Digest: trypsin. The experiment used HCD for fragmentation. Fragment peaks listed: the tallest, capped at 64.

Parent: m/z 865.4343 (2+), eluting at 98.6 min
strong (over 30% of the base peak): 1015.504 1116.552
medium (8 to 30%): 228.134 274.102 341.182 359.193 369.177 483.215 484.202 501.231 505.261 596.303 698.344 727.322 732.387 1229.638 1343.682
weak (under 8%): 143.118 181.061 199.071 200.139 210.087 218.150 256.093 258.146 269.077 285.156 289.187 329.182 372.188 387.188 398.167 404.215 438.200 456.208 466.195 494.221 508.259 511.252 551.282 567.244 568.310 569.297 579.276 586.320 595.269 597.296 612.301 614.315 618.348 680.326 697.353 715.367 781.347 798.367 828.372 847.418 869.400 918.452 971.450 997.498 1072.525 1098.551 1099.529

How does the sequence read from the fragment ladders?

The neutral mass calculated from the precursor m/z 865.4343 and charge 2+ is 1728.854 Da.

Reading the y ions from the C-terminus, with water plus a proton (19.018) as the start:
y2 218.150: +199.132 = maybe A + K; order not shown
y3 289.187: +71.037 = A
y4 404.215: +115.028 = D
y5 505.261: +101.046 = T
y6 618.348: +113.087 = L/I
y7 732.387: +114.039 = N
y8 847.418: +115.031 = D
y9 918.452: +71.034 = A
y10 1015.504: +97.052 = P
y11 1116.552: +101.048 = T
y12 1229.638: +113.086 = L/I
y13 1343.682: +114.044 = N
Interval from the last y ion to the full peptide (MH+): 386.18 = a gap of unknown composition

Reading the b ions from the N-terminus, with a proton (1.007) as the start:
b(n) 274.102: +273.095 = maybe C(+57.02) + L/I, or S + W; order not shown
b(n) 387.188: +113.086 = L/I
b(n) 501.231: +114.043 = N
b(n) 614.315: +113.084 = L/I
b(n) 715.367: +101.052 = T

So far the sequence reads [gap 273.095]LNLTPADNLTDA[gap 199.132], with masses in place of the unread parts. L = Leu or Ile.

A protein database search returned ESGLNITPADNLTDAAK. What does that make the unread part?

273.095 = ESG (calculated 273.096)
199.132 = AK (calculated 199.132)
The peptide's calculated mass is 1728.853 Da.

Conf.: high
Assigned peaks: {"b(2)-H2O": 199.071, "y(2)-H2O": 200.139, "y(2)": 218.150, "int LN": 228.134, "b(3)-H2O": 256.093, "int SGL": 258.146, "b(3)": 274.102, "int GLN": 285.156, "y(3)": 289.187, "int NIT": 329.182, "a(4)": 359.193, "b(4)-H2O": 369.177, "int SGLN": 372.188, "b(4)": 387.188, "int PADN": 398.167, "y(4)": 404.215, "b(5)-H2O": 483.215, "b(5)-NH3": 484.202, "b(5)": 501.231, "y(5)": 505.261, "y(10)^2+": 508.259, "int PADNL": 511.252, "a(6)": 586.320, "b(6)-H2O": 596.303, "b(6)-NH3": 597.296, "int PADNLT": 612.301, "b(6)": 614.315, "y(6)": 618.348, "b(7)-H2O": 697.353, "b(7)-NH3": 698.344, "b(7)": 715.367, "y(7)": 732.387, "y(8)": 847.418, "y(9)": 918.452, "y(10)-H2O": 997.498, "y(10)": 1015.504, "y(11)-H2O": 1098.551, "y(11)-NH3": 1099.529, "y(11)": 1116.552, "y(12)": 1229.638, "y(13)": 1343.682}